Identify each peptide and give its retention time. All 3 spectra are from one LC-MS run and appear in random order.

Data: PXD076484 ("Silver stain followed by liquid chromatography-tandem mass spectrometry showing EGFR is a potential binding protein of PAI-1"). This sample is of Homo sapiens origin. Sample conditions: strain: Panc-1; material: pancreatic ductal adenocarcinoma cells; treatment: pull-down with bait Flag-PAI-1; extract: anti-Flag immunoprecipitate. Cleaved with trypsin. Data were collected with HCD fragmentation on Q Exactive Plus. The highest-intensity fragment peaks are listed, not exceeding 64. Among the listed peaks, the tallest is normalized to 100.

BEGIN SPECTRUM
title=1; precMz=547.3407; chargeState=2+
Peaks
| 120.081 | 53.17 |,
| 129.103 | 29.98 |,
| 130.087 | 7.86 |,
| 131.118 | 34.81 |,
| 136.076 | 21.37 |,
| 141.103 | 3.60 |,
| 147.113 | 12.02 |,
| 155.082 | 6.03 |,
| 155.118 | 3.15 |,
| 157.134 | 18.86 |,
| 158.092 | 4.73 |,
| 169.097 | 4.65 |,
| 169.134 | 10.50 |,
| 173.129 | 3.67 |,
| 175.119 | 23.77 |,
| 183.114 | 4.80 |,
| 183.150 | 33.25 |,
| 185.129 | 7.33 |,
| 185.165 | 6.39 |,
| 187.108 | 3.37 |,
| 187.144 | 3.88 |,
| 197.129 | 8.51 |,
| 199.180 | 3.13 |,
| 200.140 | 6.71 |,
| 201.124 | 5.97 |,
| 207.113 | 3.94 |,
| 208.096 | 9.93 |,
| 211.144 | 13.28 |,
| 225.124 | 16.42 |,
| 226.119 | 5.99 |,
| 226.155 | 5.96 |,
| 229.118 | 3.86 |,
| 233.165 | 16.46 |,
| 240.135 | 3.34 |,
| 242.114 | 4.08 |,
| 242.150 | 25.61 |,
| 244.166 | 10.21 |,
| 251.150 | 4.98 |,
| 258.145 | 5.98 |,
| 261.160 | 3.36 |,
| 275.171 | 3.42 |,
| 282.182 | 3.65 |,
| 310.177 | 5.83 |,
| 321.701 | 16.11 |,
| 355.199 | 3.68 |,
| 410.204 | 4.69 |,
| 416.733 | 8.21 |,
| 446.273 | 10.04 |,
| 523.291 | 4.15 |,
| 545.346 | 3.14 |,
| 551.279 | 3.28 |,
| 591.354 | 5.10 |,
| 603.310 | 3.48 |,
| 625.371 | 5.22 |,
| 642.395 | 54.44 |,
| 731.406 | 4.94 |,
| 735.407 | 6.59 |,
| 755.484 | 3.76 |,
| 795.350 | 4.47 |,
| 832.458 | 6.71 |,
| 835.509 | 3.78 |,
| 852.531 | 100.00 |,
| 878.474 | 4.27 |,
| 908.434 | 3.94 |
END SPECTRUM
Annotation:
158.092 y1-17
175.119 y1
225.124 b2-17
240.135 internal VSA-18
242.150 b2
258.145 internal VSA
321.701 y6^2
355.199 internal PVSA
446.273 y4
545.346 y5
625.371 y6-17
642.395 y6
755.484 y7
835.509 y8-17
852.531 y8
Best hit: LQPLPVSALR, 99%
Eluted at 19.4 min

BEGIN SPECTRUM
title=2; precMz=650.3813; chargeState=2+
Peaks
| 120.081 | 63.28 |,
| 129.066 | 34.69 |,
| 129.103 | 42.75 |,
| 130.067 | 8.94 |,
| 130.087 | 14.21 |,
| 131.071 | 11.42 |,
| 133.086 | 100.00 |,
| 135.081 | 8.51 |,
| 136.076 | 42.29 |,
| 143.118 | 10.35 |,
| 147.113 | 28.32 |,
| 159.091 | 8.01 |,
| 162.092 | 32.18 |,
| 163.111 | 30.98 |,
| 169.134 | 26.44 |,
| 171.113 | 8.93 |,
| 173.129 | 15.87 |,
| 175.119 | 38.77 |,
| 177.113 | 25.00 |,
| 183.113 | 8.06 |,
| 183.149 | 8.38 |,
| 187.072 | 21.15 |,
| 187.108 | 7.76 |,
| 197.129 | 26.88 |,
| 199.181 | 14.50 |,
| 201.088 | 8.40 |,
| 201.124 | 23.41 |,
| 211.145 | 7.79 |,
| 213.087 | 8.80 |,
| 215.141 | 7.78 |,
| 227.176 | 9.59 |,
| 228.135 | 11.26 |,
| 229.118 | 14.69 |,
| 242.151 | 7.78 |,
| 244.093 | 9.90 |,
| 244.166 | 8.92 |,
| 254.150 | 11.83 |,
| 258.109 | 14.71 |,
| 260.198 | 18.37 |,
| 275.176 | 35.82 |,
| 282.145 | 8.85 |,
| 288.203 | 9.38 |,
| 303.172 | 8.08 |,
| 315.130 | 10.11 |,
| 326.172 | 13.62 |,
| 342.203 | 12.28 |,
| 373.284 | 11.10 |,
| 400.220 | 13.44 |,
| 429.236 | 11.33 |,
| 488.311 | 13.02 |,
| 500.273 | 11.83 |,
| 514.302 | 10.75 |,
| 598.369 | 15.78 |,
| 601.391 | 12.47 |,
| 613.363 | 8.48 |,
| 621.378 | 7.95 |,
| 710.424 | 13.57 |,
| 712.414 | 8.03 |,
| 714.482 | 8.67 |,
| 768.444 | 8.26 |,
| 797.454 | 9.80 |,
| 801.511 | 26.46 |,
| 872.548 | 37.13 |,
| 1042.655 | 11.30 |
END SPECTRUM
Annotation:
129.066 b2
129.103 y1-18
130.087 y1-17
147.113 y1
242.151 internal GLA
258.109 b3
260.198 y2
315.130 b4
342.203 internal LLD
373.284 y3
429.236 internal SLLD
488.311 y4
601.391 y5
613.363 y12-17^2
714.482 y6
801.511 y7
872.548 y8
1042.655 y10
Best hit: GAEGLASLLDILK, 99%
Eluted at 36.5 min

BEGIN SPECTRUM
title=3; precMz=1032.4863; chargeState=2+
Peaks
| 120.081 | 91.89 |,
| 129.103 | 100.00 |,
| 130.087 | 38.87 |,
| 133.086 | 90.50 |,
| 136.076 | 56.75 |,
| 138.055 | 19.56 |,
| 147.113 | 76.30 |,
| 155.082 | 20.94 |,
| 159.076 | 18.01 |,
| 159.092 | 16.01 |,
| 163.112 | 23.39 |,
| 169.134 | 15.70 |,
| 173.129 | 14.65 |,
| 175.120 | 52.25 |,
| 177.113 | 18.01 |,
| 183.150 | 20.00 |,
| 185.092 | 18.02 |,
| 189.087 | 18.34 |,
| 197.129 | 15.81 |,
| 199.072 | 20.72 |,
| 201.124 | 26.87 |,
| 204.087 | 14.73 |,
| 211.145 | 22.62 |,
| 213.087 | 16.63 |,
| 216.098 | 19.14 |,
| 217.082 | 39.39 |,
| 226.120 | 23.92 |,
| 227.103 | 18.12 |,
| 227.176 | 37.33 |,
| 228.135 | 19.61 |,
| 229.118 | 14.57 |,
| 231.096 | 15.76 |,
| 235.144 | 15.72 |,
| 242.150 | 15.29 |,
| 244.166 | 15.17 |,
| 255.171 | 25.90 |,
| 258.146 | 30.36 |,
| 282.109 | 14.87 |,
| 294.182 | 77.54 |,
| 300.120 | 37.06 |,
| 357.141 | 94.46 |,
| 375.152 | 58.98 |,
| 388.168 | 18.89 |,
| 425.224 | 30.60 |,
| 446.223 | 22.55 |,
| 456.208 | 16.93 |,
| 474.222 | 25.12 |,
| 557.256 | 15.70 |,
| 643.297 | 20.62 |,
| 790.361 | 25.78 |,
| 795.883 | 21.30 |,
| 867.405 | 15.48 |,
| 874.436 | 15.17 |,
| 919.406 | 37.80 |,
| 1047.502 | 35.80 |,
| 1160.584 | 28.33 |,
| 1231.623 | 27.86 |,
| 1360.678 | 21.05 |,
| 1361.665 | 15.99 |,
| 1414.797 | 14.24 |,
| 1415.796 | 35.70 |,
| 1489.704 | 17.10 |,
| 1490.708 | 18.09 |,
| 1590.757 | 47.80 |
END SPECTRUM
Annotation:
120.081 imm F
129.103 y1-18
130.087 y1-17
147.113 y1
159.076 internal TG
173.129 internal VT-28
189.087 a2
199.072 b2-18
201.124 internal VT
213.087 internal TE-18
217.082 b2
231.096 internal TE
258.146 internal KE
294.182 y2
300.120 b3-18
357.141 b4-18
375.152 b4
425.224 y3
446.223 a5
456.208 b5-18
474.222 b5
557.256 b6-18
643.297 y5
790.361 y6
795.883 y13^2
919.406 y7
1047.502 y8
1160.584 y9
1231.623 y10
1360.678 y11
1489.704 y12
1490.708 b14-18
1590.757 y13
Best hit: N(deam)TTGVTEEALKEFSMMFK, 98%
Eluted at 37.7 min